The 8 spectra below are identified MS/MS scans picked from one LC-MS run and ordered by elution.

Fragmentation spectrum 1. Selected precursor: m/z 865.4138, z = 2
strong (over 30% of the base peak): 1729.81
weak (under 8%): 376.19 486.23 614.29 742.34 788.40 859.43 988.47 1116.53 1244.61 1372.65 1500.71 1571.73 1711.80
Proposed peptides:
1) TGAGAGAGAGAEANQGLSNR [good]
Precursor mass error: -0.5 ppm
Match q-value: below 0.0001
Taxon: Periconia digitata
Measured neutral mass: 1728.813 Da
Fragment annotation:
y3 376.19
y7 788.40
y8 859.43
y9 988.47
y11 1116.53
y15 1372.65
y17 1500.71
y18 1571.73
b7 486.23
b9 614.29
b11 742.34
p 1729.81

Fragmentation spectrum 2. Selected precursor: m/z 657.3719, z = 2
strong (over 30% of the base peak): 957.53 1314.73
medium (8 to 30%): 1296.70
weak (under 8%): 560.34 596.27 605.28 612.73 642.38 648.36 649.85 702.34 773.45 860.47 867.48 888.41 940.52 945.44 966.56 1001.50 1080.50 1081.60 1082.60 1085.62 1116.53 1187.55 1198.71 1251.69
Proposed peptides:
1) DLKPSNVLVNSK [firm]
Precursor mass error: -4.4 ppm
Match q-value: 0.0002
Taxon: Periconia digitata
Measured neutral mass: 1312.729 Da
Fragment annotation:
y5 560.34
y7 773.45
y9 957.53
y10 1085.62
y11 1198.71
b8 867.48
b9 966.56
y6-NH3 642.38
y9-NH3 940.52
p-H2O(2+) 648.36

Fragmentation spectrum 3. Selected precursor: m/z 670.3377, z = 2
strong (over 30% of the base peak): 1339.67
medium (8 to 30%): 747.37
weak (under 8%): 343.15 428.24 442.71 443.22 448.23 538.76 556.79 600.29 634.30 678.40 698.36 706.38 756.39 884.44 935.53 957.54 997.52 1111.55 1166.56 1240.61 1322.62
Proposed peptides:
1) VENLHLADC[Carbamidomethyl]LR [firm]
Precursor mass error: -7.9 ppm
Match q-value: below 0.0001
Taxon: Periconia digitata
Measured neutral mass: 1338.661 Da
Fragment annotation:
y3 448.23
y5 634.30
y6 747.37
y7 884.44
y7(2+) 442.71
y8 997.52
y9 1111.55
y10 1240.61
b3 343.15
b6 706.38
p 1339.67

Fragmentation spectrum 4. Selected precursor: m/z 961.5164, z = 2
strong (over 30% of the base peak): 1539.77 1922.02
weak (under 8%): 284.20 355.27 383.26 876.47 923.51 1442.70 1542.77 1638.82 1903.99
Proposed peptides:
1) GLLVPTTTTDQELQHLR [good]
Precursor mass error: -4.5 ppm
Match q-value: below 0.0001
Taxon: Periconia digitata
Measured neutral mass: 1921.018 Da
Fragment annotation:
y7 923.51
y12 1442.70
y13 1539.77
y14 1638.82
y15(2+) 876.47
b3 284.20
b4 383.26
a4 355.27
p 1922.02

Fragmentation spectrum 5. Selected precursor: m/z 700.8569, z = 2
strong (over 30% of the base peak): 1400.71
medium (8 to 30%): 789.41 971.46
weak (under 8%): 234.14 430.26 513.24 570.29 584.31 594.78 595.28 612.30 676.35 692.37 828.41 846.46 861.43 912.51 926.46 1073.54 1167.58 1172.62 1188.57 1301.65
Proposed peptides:
1) VIDFHPFDPVSK [firm]
Precursor mass error: -10.2 ppm
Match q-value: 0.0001
Taxon: Periconia digitata
Measured neutral mass: 1399.699 Da
Fragment annotation:
y2 234.14
y4 430.26
y7 789.41
y8 926.46
y9 1073.54
y10 1188.57
y10(2+) 594.78
y11 1301.65
b5 612.30
b8 971.46
b10 1167.58
a5 584.31
p 1400.71

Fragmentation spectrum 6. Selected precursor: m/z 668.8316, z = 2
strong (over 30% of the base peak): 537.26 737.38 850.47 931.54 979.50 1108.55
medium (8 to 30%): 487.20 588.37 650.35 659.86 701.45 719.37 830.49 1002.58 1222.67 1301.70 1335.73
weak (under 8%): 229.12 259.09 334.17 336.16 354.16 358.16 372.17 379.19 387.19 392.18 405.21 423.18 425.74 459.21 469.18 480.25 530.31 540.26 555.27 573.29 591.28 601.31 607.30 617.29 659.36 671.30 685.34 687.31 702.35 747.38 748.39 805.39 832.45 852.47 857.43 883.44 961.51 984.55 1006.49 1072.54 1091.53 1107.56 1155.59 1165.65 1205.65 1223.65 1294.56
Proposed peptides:
1) DLEELSLGTTMK [firm]
Precursor mass error: -7.9 ppm
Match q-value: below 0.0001
Taxon: Periconia digitata
Measured neutral mass: 1335.649 Da
Fragment annotation:
y3 379.19
y4 480.25
y5 537.26
y6 650.35
y7 737.38
y8 850.47
y8(2+) 425.74
y9 979.50
y10 1108.55
b2 229.12
b3 358.16
b4 487.20
b6 687.31
b8 857.43
y7-H2O 719.37
y8-H2O 832.45
y9-H2O 961.51
y10-NH3 1091.53
b4-H2O 469.18
a4 459.21
internal EE 259.09
internal LEE 372.17
Probably co-isolated: LGYATELGASLIK/2 at m/z 668.37, with b3 334.17, y6 588.37, y7 701.45, b7 748.39, y8 830.49, y9 931.54

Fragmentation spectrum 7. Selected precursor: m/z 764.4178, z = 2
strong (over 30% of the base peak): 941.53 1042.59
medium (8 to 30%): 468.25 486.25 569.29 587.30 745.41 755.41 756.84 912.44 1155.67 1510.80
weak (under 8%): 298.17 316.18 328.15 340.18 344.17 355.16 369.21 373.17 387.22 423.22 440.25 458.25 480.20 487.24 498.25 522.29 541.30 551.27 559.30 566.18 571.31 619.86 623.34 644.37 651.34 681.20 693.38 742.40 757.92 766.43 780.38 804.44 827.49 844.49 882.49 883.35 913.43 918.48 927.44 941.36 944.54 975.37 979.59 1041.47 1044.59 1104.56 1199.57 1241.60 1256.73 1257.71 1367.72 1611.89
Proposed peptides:
1) AAETLTPVTLELGGR [firm]
Precursor mass error: -6.1 ppm
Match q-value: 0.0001
Taxon: Periconia digitata
Measured neutral mass: 1526.821 Da
Fragment annotation:
y6 644.37
y7 745.41
y8 844.49
y9 941.53
y10 1042.59
y11 1155.67
y12 1256.73
y13(2+) 693.38
b4 373.17
b5 486.25
b6 587.30
y12-H2O(2+) 619.86
b4-H2O 355.16
b6-H2O 569.29
p-H2O(2+) 755.41
internal TPV 298.17
internal TLT 316.18

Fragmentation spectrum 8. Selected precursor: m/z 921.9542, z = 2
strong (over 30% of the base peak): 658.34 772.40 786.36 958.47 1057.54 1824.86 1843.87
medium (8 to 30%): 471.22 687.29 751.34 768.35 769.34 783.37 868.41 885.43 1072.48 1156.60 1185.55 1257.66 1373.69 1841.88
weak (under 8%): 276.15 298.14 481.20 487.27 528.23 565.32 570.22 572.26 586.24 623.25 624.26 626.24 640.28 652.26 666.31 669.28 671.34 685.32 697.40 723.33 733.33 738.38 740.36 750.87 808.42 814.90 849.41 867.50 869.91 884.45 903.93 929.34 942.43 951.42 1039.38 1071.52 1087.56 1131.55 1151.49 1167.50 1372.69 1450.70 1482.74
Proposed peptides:
1) DNLQDTVVWNPWVEK [firm]
Precursor mass error: -0.5 ppm
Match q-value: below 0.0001
Taxon: Periconia digitata
Measured neutral mass: 1841.894 Da
Fragment annotation:
y2 276.15
y5 658.34
y6 772.40
y7 958.47
y8 1057.54
y9 1156.60
y10 1257.66
y11 1372.69
y12(2+) 750.87
b4 471.22
b5 586.24
b6 687.29
b7 786.36
b8 885.43
b9 1071.52
b10 1185.55
y12-H2O 1482.74
b6-H2O 669.28
b7-H2O 768.35
b7-NH3 769.34
b8-NH3 868.41
b12-H2O 1450.70

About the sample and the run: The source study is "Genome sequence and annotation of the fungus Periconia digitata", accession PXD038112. Taxonomy: Periconia digitata. The sample: strain: Y3 (CNCM I-4278); material: mycelium. The peptides result from digestion with trypsin. For these measurements the instrument was timsTOF Pro.